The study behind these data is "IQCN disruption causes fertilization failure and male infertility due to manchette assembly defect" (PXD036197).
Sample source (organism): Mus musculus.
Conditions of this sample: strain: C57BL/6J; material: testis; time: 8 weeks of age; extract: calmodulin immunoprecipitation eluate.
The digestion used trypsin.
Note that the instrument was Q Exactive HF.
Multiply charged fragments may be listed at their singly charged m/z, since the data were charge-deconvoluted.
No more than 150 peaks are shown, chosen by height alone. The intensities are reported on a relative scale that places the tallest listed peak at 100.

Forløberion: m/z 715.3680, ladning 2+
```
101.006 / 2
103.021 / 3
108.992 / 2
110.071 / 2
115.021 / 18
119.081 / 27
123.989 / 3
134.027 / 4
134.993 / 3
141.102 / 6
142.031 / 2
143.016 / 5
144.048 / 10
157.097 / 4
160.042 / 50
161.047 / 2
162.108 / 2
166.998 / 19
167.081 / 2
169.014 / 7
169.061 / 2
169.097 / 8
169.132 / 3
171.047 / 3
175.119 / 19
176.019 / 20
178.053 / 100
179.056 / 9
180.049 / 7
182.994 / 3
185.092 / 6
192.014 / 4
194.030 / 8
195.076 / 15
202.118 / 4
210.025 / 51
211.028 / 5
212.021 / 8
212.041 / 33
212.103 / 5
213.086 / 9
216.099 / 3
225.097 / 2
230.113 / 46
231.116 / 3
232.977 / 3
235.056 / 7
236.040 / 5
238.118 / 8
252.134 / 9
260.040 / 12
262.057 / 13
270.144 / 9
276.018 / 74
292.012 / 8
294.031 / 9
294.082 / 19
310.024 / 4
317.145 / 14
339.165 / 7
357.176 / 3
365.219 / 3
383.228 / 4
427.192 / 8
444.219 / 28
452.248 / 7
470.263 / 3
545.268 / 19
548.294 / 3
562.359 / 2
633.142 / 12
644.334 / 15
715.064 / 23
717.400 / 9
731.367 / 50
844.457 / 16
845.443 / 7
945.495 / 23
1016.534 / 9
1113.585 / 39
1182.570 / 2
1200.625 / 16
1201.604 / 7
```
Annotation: 175.119 y1 | 202.118 a2 | 212.103 b2-H2O | 213.086 b2-NH3 | 230.113 b2 | 231.116 b2 iso1 | 252.134 int PAT-H2O | 270.144 int PAT | 317.145 b3 | 357.176 int SPAT | 383.228 int PATL | 427.192 y4-NH3 | 444.219 y4 | 470.263 int PATLS | 545.268 y5 | 548.294 y11-H2O^2 | 644.334 y6 | 731.367 y7 | 844.457 y8 | 945.495 y9 | 1016.534 y10 | 1113.585 y11 | 1200.625 y12
Match: TQSPATLSVTPGDR (very high)
Elemental formula: C59H100N18O23; Monoisotopic mass: 1428.7209 Da; Error: +0.4 ppm; Explained intensity: 33%; Bonds covered: 10 of 13; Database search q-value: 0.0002; Observed mass: 1428.721 Da; Stretches of unproven order: T1-Q2, P11-D13